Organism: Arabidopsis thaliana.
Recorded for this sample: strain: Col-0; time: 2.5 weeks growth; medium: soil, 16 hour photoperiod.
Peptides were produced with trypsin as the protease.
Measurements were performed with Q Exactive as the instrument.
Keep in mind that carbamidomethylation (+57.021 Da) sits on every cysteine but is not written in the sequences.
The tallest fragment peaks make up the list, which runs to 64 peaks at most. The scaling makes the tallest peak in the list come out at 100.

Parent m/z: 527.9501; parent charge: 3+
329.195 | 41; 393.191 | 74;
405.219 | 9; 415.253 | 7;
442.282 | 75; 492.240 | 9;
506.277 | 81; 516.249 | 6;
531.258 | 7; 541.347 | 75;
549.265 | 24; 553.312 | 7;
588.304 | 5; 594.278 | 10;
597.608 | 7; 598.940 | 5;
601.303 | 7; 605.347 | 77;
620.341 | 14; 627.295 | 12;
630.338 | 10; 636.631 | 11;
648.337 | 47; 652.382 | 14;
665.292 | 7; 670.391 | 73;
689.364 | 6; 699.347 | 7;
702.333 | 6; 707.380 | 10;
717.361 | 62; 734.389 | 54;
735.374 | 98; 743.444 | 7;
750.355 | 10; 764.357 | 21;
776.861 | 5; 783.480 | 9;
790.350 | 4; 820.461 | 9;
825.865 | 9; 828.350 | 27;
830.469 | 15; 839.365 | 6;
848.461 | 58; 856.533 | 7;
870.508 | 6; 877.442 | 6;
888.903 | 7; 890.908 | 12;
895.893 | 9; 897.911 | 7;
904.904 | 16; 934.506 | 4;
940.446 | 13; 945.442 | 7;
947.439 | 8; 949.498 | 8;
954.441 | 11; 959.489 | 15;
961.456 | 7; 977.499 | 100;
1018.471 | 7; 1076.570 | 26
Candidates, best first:
1) KFESGVSLEVIAM(ox)R - 99%
Molecular formula: C69H116N18O22S
Theoretical neutral mass: 1580.8232 Da
Cleavages seen: 9 of 13
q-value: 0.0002
Order not shown by the fragments: K1-E3, A12-R14
Fragment annotation:
b9: 977.499
b7: 735.374
y4: 506.277
y5: 605.347
y5-CH4SO: 541.347
y4-CH4SO: 442.282
y3: 393.191
y6-CH4SO: 670.391
b7-H2O: 717.361
b8: 848.461
y6: 734.389
b6: 648.337
y3-CH4SO: 329.195
b10: 1076.570
b5: 549.265
b9-H2O: 959.489
a6: 620.341
a7: 707.380
b4: 492.240
y7-CH4SO: 783.480
a8: 820.461
b3: 405.219
a9: 949.498
b5-H2O: 531.258
y8-CH4SO: 870.508
y8: 934.506